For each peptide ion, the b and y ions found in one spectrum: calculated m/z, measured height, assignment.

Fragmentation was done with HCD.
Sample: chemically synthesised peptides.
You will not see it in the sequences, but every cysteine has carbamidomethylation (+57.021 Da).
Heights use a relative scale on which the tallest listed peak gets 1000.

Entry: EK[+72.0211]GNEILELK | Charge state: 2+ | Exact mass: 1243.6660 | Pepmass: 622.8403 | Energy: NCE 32
> m/z 147.113: 465 <y1>
> m/z 260.197: 551 <y2>
> m/z 330.166: 174 <b2>
> m/z 387.187: 51 <b3>
> m/z 389.239: 288 <y3>
> m/z 428.724: 4 <b7^2+>
> m/z 458.261: 1 <y8^2+>
> m/z 493.245: 3 <b8^2+>
> m/z 501.230: 32 <b4>
> m/z 502.324: 463 <y4>
> m/z 558.319: 55 <y9^2+>
> m/z 615.408: 272 <y5>
> m/z 630.273: 18 <b5>
> m/z 743.357: 38 <b6>
> m/z 744.450: 199 <y6>
> m/z 856.441: 20 <b7>
> m/z 858.493: 102 <y7>
> m/z 915.515: 1000 <y8>
> m/z 985.484: 19 <b8>
> m/z 1098.568: 4 <b9>
> m/z 1115.631: 21 <y9>
//

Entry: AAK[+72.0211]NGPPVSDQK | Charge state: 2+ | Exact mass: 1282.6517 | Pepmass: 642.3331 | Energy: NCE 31
> m/z 143.081: 227 <b2>
> m/z 147.113: 295 <y1>
> m/z 275.171: 439 <y2>
> m/z 337.179: 16 <y6^2+>
> m/z 343.198: 991 <b3>
> m/z 354.687: 4 <b7^2+>
> m/z 385.706: 36 <y7^2+>
> m/z 390.198: 218 <y3>
> m/z 457.241: 158 <b4>
> m/z 477.230: 604 <y4>
> m/z 514.262: 194 <b5>
> m/z 571.296: 321 <y10^2+>
> m/z 576.299: 92 <y5>
> m/z 606.815: 9 <y11^2+>
> m/z 673.352: 251 <y6>
> m/z 770.404: 1000 <y7>
> m/z 827.426: 972 <y8>
> m/z 894.468: 20 <b9>
> m/z 941.469: 916 <y9>
> m/z 1009.495: 21 <b10>
> m/z 1137.553: 10 <b11>
> m/z 1141.585: 81 <y10>
> m/z 1212.622: 2 <y11>
//

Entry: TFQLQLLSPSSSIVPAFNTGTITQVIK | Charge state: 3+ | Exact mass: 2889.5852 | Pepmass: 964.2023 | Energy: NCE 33
> m/z 147.113: 80 <y1>
> m/z 249.123: 101 <b2>
> m/z 260.197: 87 <y2>
> m/z 359.265: 63 <y3>
> m/z 377.182: 276 <b3>
> m/z 487.324: 56 <y4>
> m/z 490.266: 145 <b4>
> m/z 588.372: 187 <y5>
> m/z 611.346: 9 <y11^2+>
> m/z 618.325: 156 <b5>
> m/z 695.390: 198 <y13^2+>
> m/z 701.456: 86 <y6>
> m/z 731.409: 218 <b6>
> m/z 744.925: 46 <y14^2+>
> m/z 802.503: 58 <y7>
> m/z 844.493: 190 <b7>
> m/z 859.525: 223 <y8>
> m/z 931.525: 223 <b8>
> m/z 960.572: 172 <y9>
> m/z 1074.615: 226 <y10>
> m/z 1115.609: 10 <b10>
> m/z 1202.642: 19 <b11>
> m/z 1221.684: 175 <y11>
> m/z 1289.674: 38 <b12>
> m/z 1292.721: 91 <y12>
> m/z 1389.774: 1000 <y13>
> m/z 1488.842: 89 <y14>
//

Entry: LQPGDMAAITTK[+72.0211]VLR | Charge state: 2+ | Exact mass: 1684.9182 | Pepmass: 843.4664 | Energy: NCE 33
> m/z 175.119: 329 <y1>
> m/z 242.150: 352 <b2>
> m/z 288.203: 136 <y2>
> m/z 387.271: 56 <y3>
> m/z 587.388: 44 <y4>
> m/z 688.435: 144 <y5>
> m/z 713.329: 34 <b7>
> m/z 722.895: 285 <y13^2+>
> m/z 789.483: 644 <y6>
> m/z 902.567: 508 <y7>
> m/z 973.604: 709 <y8>
> m/z 1044.641: 501 <y9>
> m/z 1175.682: 238 <y10>
> m/z 1290.709: 132 <y11>
> m/z 1347.730: 211 <y12>
> m/z 1444.783: 1000 <y13>
//

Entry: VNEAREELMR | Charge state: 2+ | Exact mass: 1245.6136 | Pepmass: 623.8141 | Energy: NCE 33
> m/z 175.119: 962 <y1>
> m/z 214.119: 218 <b2>
> m/z 306.159: 100 <y2>
> m/z 339.168: 65 <y5^2+>
> m/z 343.161: 535 <b3>
> m/z 414.198: 91 <b4>
> m/z 417.219: 68 <y6^2+>
> m/z 419.243: 288 <y3>
> m/z 452.737: 1000 <y7^2+>
> m/z 517.258: 123 <y8^2+>
> m/z 548.286: 214 <y4>
> m/z 570.299: 91 <b5>
> m/z 574.280: 129 <y9^2+>
> m/z 677.329: 281 <y5>
> m/z 699.342: 83 <b6>
> m/z 828.385: 423 <b7>
> m/z 941.469: 378 <b8>
> m/z 1072.509: 501 <b9>
//

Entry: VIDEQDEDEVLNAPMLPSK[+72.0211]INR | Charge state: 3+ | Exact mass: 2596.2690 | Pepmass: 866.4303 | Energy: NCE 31
> m/z 175.119: 602 <y1>
> m/z 213.160: 314 <b2>
> m/z 289.162: 110 <y2>
> m/z 328.187: 93 <b3>
> m/z 393.727: 187 <y6^2+>
> m/z 402.246: 175 <y3>
> m/z 585.288: 80 <b5>
> m/z 602.362: 269 <y4>
> m/z 689.394: 84 <y5>
> m/z 700.315: 68 <b6>
> m/z 713.398: 83 <y12^2+>
> m/z 786.447: 1000 <y6>
> m/z 829.357: 16 <b7>
> m/z 884.967: 151 <y15^2+>
> m/z 899.531: 145 <y7>
> m/z 944.384: 77 <b8>
> m/z 1030.571: 159 <y8>
> m/z 1073.427: 191 <b9>
> m/z 1127.624: 958 <y9>
> m/z 1135.552: 38 <y19^2+>
> m/z 1172.495: 190 <b10>
> m/z 1198.661: 44 <y10>
> m/z 1285.579: 109 <b11>
> m/z 1312.704: 193 <y11>
> m/z 1399.622: 32 <b12>
> m/z 1425.788: 10 <y12>
> m/z 1470.659: 82 <b13>
//

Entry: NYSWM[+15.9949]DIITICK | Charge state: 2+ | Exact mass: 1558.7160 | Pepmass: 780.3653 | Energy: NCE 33
> m/z 147.113: 270 <y1>
> m/z 278.114: 472 <b2>
> m/z 307.143: 1000 <y2>
> m/z 365.146: 138 <b3>
> m/z 926.371: 28 <b7>
//

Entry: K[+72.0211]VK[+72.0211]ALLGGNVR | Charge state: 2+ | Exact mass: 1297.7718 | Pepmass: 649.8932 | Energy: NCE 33
> m/z 175.119: 353 <y1>
> m/z 300.192: 225 <b2>
> m/z 445.252: 74 <y4>
> m/z 456.282: 61 <b8^2+>
> m/z 500.301: 247 <y9^2+>
> m/z 500.308: 247 <b3>
> m/z 502.273: 368 <y5>
> m/z 571.345: 109 <b4>
> m/z 615.357: 348 <y6>
> m/z 728.441: 372 <y7>
> m/z 799.478: 694 <y8>
> m/z 999.595: 1000 <y9>
> m/z 1098.663: 174 <y10>
//

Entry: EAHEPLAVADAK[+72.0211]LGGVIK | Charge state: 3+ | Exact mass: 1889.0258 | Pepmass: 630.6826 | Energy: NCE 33
> m/z 147.113: 222 <y1>
> m/z 201.087: 10 <b2>
> m/z 260.197: 207 <y2>
> m/z 282.624: 8 <b5^2+>
> m/z 338.146: 177 <b3>
> m/z 339.166: 21 <b6^2+>
> m/z 359.265: 31 <y3>
> m/z 374.685: 72 <b7^2+>
> m/z 393.758: 65 <y7^2+>
> m/z 416.287: 109 <y4>
> m/z 424.219: 55 <b8^2+>
> m/z 429.276: 41 <y8^2+>
> m/z 459.738: 19 <b9^2+>
> m/z 467.188: 425 <b4>
> m/z 473.308: 555 <y5>
> m/z 517.251: 14 <b10^2+>
> m/z 564.241: 68 <b5>
> m/z 586.392: 684 <y6>
> m/z 652.828: 16 <b12^2+>
> m/z 677.325: 221 <b6>
> m/z 748.362: 1000 <b7>
> m/z 786.508: 406 <y7>
> m/z 847.431: 329 <b8>
> m/z 857.545: 276 <y8>
> m/z 918.468: 81 <b9>
> m/z 972.572: 482 <y9>
> m/z 1033.495: 106 <b10>
> m/z 1043.609: 374 <y10>
> m/z 1104.532: 156 <b11>
> m/z 1142.678: 31 <y11>
> m/z 1213.715: 11 <y12>
> m/z 1304.648: 36 <b12>
//

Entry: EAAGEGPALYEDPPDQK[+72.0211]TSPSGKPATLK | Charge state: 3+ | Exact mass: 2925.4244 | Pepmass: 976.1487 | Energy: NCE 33
> m/z 147.113: 44 <y1>
> m/z 201.087: 102 <b2>
> m/z 260.197: 30 <y2>
> m/z 272.124: 40 <b3>
> m/z 329.146: 39 <b4>
> m/z 361.245: 44 <y3>
> m/z 449.771: 54 <y9^2+>
> m/z 458.188: 39 <b5>
> m/z 493.287: 42 <y10^2+>
> m/z 515.210: 25 <b6>
> m/z 529.334: 300 <y5>
> m/z 657.429: 29 <y6>
> m/z 683.299: 44 <b8>
> m/z 714.451: 32 <y7>
> m/z 796.384: 39 <b9>
> m/z 801.483: 36 <y8>
> m/z 813.938: 52 <y15^2+>
> m/z 862.465: 1000 <y16^2+>
> m/z 898.536: 267 <y9>
> m/z 919.978: 41 <y17^2+>
> m/z 959.447: 47 <b10>
> m/z 984.500: 22 <y18^2+>
> m/z 985.568: 158 <y10>
> m/z 1066.031: 91 <y19^2+>
> m/z 1086.615: 182 <y11>
> m/z 1203.516: 22 <b12>
> m/z 1206.618: 17 <y22^2+>
> m/z 1235.129: 28 <y23^2+>
> m/z 1286.731: 65 <y12>
> m/z 1414.790: 40 <y13>
> m/z 1529.817: 23 <y14>
> m/z 1626.870: 46 <y15>
> m/z 1723.922: 158 <y16>
//

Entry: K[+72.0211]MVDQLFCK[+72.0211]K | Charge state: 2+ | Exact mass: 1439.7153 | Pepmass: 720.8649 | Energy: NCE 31
> m/z 147.113: 494 <y1>
> m/z 332.164: 1000 <b2>
> m/z 347.229: 939 <y2>
> m/z 394.205: 22 <b6^2+>
> m/z 431.232: 542 <b3>
> m/z 467.739: 57 <b7^2+>
> m/z 546.259: 62 <b4>
> m/z 654.328: 19 <y4>
> m/z 674.318: 56 <b5>
> m/z 767.412: 9 <y5>
> m/z 787.402: 79 <b6>
> m/z 934.470: 181 <b7>
//

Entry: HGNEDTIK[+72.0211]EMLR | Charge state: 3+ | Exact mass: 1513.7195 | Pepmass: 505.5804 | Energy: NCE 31
> m/z 175.119: 481 <y1>
> m/z 195.088: 145 <b2>
> m/z 219.590: 5 <b4^2+>
> m/z 277.104: 61 <b5^2+>
> m/z 288.203: 187 <y2>
> m/z 309.131: 38 <b3>
> m/z 327.628: 43 <b6^2+>
> m/z 374.705: 203 <y5^2+>
> m/z 419.243: 190 <y3>
> m/z 431.247: 22 <y6^2+>
> m/z 438.173: 89 <b4>
> m/z 539.284: 6 <y8^2+>
> m/z 548.286: 710 <y4>
> m/z 548.749: 28 <b9^2+>
> m/z 553.200: 250 <b5>
> m/z 614.269: 10 <b10^2+>
> m/z 654.248: 460 <b6>
> m/z 660.827: 25 <y10^2+>
> m/z 748.402: 1000 <y5>
> m/z 767.332: 190 <b7>
> m/z 861.486: 124 <y6>
> m/z 962.534: 8 <y7>
> m/z 967.448: 15 <b8>
> m/z 1077.561: 13 <y8>
> m/z 1096.491: 17 <b9>
> m/z 1227.531: 10 <b10>
//